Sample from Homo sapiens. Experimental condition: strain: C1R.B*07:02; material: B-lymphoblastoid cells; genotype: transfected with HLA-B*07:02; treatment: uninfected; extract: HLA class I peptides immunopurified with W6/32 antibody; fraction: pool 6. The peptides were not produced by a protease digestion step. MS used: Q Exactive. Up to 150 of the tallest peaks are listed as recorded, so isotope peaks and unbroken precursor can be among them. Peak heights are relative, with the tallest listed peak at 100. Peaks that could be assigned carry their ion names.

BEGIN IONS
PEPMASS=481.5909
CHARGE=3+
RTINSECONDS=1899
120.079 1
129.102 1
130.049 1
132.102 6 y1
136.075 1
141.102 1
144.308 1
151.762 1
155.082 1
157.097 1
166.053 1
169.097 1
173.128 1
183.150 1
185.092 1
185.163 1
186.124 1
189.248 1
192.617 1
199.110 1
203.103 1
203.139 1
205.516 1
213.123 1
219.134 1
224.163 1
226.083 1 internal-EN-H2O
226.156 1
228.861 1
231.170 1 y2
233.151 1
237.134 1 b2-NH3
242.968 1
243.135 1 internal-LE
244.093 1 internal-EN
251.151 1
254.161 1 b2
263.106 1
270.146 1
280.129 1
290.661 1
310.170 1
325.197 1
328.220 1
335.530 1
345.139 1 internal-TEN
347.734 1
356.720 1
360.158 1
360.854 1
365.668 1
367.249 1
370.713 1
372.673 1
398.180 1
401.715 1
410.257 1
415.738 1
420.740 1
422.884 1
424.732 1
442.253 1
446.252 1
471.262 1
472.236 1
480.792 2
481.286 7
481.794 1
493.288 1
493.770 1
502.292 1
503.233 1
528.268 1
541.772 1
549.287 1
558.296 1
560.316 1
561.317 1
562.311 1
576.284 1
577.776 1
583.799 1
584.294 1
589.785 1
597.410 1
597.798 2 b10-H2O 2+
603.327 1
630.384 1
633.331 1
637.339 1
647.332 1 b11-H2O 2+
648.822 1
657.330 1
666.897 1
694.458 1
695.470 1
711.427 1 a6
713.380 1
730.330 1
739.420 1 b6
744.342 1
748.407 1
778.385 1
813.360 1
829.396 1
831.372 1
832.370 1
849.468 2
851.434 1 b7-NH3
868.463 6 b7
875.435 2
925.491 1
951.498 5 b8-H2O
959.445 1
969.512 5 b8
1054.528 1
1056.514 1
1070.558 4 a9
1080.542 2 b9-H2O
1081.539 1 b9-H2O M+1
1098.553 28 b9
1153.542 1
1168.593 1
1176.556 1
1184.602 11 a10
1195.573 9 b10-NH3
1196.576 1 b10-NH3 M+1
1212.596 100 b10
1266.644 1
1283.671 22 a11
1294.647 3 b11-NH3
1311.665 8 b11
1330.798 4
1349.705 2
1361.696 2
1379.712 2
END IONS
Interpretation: RPRESLETENVL
Confidence in the match: secure
Modifications: none; Chemical formula: C60H103N19O22; Precursor error: -1.1 ppm; Intensity explained: 78%; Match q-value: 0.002; Precursor neutral mass: 1441.751 Da; Residues whose order the peaks leave open: R1-P2, R3-L6